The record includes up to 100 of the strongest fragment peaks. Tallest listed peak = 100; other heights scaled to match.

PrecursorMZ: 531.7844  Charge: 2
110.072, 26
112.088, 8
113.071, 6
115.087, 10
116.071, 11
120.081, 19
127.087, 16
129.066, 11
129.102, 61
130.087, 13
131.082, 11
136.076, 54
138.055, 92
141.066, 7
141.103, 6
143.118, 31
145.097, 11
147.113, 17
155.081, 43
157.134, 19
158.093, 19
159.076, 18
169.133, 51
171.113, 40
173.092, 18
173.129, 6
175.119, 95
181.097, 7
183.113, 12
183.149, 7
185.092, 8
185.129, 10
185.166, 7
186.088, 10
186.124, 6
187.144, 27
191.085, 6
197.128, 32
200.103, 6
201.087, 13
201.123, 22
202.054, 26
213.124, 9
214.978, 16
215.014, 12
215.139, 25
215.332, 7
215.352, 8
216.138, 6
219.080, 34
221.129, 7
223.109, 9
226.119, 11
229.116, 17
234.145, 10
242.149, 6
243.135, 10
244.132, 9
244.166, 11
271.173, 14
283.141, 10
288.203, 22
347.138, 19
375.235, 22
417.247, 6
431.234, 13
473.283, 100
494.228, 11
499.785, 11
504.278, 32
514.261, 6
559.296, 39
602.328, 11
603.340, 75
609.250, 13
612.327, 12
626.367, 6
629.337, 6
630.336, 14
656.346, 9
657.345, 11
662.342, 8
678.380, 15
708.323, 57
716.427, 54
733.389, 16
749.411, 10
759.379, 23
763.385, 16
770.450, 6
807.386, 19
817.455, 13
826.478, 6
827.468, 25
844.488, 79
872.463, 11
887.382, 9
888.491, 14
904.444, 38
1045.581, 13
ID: AM[+15.9949]QLVESIR (99%)
Mods: oxidation on M2 | Theoretical neutral mass: 1061.5539 Da | Precursor mass error: +0.3 ppm | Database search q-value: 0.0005 | Source protein: Peroxidase (LOC100840693, I1J3Q5) | Position in protein: 101-109 | Taxon: Brachypodium distachyon
Matched peaks:
112.088,immonium R-NH3
155.081,b2-CH4SO
158.093,y1-NH3
175.119,y1
191.085,a2
219.080,b2
244.132,y4-NH3++
271.173,y2-NH3
283.141,b3-CH4SO
288.203,y2
347.138,b3
375.235,y3
499.785,precursor-CH4SO++
504.278,y4
559.296,b5
603.340,y5
716.427,y6
826.478,y7-H2O
827.468,y7-NH3
844.488,y7

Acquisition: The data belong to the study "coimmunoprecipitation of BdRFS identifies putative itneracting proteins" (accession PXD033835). Taxonomy: Brachypodium distachyon. Sample details: material: leaf; health: healthy; extract: co-immunoprecipitation eluate, in-gel trypsin digest. The protease here was trypsin. Note that the instrument was Q Exactive HF. Multiply charged fragments may be listed at their singly charged m/z, since the data were charge-deconvoluted.